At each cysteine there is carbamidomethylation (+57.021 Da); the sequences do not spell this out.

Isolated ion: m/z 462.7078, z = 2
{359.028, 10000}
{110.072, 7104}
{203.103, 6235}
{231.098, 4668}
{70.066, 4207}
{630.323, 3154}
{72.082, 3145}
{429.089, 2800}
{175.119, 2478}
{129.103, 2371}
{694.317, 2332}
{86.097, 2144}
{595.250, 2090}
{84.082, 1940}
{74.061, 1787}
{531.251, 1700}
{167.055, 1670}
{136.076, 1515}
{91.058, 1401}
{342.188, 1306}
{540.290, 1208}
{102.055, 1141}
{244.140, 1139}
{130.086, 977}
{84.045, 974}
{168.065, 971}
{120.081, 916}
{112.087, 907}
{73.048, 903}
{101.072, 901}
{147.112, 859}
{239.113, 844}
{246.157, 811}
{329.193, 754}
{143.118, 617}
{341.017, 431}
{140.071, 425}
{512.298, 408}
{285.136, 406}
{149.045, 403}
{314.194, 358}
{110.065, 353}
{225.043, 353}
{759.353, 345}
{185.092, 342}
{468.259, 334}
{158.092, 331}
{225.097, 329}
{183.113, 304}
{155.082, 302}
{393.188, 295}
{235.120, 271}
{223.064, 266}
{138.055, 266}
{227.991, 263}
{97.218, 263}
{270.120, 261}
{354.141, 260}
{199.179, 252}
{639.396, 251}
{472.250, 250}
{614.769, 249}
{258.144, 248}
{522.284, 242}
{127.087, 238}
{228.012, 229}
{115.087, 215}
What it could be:
1. TEVSDM[Oxidation]AR [99%]
Modifications: oxidation on M6 | Formula: C35H61N11O16S | Calculated mass: 923.4018 Da | Precursor error: -0.9 ppm | Intensity explained: 37% | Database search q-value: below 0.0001 | Protein match: Methyl-accepting chemotaxis protein (MCP) signaling domain (MXAN_3453, Q1D6S3) | Position in protein: 534-541 | Taxon: Myxococcus xanthus | Measured neutral mass: 923.401 Da | Stretches of unproven order: T1-E2, S4-D5
Peak labels:
203.103 a2
231.098 b2
630.323 y6-CH4SO
72.082 V immonium
175.119 y1
694.317 y6
595.250 y5
74.061 a1
531.251 y5-CH4SO
102.055 E immonium
84.045 E-H2O immonium
112.087 R-NH3 immonium
246.157 y2
329.193 y3-CH4SO
158.092 y1-NH3
393.188 y3

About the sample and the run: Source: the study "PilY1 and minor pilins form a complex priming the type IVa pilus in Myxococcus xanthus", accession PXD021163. Species: Myxococcus xanthus DK 1622. Sample details: strain: DK1622 derivative. Enzymatic digestion was performed using trypsin. MS/MS acquired on Q Exactive.